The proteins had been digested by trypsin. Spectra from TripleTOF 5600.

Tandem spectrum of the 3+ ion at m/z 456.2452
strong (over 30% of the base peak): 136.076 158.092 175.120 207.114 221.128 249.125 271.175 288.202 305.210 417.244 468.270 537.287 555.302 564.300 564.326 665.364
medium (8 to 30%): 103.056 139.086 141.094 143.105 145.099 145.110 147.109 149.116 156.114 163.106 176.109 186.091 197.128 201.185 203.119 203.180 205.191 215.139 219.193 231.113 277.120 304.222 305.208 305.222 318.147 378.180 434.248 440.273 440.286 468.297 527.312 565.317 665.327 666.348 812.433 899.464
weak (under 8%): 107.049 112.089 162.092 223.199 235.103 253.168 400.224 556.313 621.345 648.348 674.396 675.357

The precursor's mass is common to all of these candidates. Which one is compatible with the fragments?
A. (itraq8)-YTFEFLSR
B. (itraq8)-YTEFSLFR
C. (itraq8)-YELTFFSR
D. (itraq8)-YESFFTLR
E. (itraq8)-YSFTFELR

Result: E, (itraq8)-YSFTFELR.

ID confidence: confident, 99%
Fragment annotation: 136.08: imm Y; 158.09: y1-NH3; 175.12: y1; 221.13: FT-CO internal; 231.11: FT-H2O internal; 249.13: FT internal; 271.18: y2-NH3; 277.12: FE internal; 288.20: y2; 305.21: cleaved tag; 400.22: y3-NH3; 417.24: y3; 440.29: a1; 468.27: b1; 527.31: a2; 537.29: b2-H2O; 555.30: b2; 648.35: y5-NH3; 665.36: y5; 812.43: y6; 899.46: y7